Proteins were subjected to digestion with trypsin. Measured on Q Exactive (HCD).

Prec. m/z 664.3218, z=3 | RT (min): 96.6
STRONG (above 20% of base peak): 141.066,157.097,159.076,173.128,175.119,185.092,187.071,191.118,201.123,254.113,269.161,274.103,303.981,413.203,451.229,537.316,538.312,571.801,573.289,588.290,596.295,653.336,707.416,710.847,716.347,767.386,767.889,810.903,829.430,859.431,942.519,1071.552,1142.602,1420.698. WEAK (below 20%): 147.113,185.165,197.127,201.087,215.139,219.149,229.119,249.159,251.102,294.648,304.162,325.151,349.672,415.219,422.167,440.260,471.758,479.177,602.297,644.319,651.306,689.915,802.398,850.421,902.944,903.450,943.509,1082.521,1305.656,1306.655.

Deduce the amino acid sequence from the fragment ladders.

Since the precursor at m/z 664.3218 has charge 3+, its neutral mass is 1989.944 Da.

Reading the y ions from the C-terminus, with water plus a proton (19.018) as the start:
y1 175.119: +156.101 = R
y2 304.162: +129.043 = E
y3 451.229: +147.067 = F
y4 588.290: +137.061 = H
y5 716.347: +128.057 = Q
y6 829.430: +113.083 = L/I
y7 942.519: +113.089 = L/I
y8 1071.552: +129.033 = E
y9 1142.602: +71.050 = A
y10 1305.656: +163.054 = Y
From the end of the y ladder to the whole peptide (MH+): 685.29 = unidentified residues

b ions, from the N-terminus, starting at a proton (1.007):
b? 187.071: +186.064 = maybe W, or A + D, or E + G; order not shown
b? 274.103: +87.032 = S

Given the precursor mass, the b ion at 274.103 and the y ion at 1305.656 break bonds that are 412.20 apart: unidentified residues

Result: <186.064>S<412.20>YAELLQHFER, incomplete where a mass is shown. L stands for leucine or isoleucine, which have the same mass.

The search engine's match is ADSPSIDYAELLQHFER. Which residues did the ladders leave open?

186.064 = AD (calculated 186.064)
412.20 = PSID (calculated 412.196)
Peptide mass: 1989.943 Da (calculated).

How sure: 99%
Identified fragments: {"157.10": "internal SP-CO", "159.08": "a2", "173.13": "internal SI-CO", "175.12": "y1", "185.09": "internal SP", "187.07": "b2", "201.09": "internal AE", "201.12": "internal SI", "229.12": "internal ID", "274.10": "b3", "294.65": "y4^2+", "304.16": "y2", "349.67": "y5-H2O^2+", "413.20": "internal PSID", "415.22": "y6^2+", "451.23": "y3", "471.76": "y7^2+", "479.18": "internal DYAE", "571.80": "y9^2+", "573.29": "y14^3+", "588.29": "y4", "602.30": "y15^3+", "653.34": "y10^2+", "710.85": "y11^2+", "716.35": "y5", "767.39": "y12^2+", "767.89": "y12^2+ 13C", "802.40": "y13-NH3^2+", "810.90": "y13^2+", "829.43": "y6", "850.42": "y14-H2O^2+", "859.43": "y14^2+", "902.94": "y15^2+", "903.45": "y15^2+ 13C", "942.52": "y7", "1071.55": "y8", "1142.60": "y9", "1305.66": "y10", "1306.66": "y10 13C"}